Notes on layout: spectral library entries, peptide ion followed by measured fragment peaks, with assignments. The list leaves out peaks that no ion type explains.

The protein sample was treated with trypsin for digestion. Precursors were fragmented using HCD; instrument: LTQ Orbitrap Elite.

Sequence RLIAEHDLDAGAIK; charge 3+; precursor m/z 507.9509
129.1024 85 y1-H2O
130.0865 53 y1-NH3
147.1128 72 y1
157.1333 33 int IA-CO
185.1283 38 int IA
260.1939 21 y2
360.7126 24 b6²⁺
418.2269 100 b7²⁺
532.2794 51 b9²⁺
567.7978 29 b10²⁺
574.3145 22 y6
583.3568 63 b5
596.3112 95 b11²⁺
631.8271 23 b12²⁺
687.4017 37 y7
802.4289 35 y8
Est. probability: 99%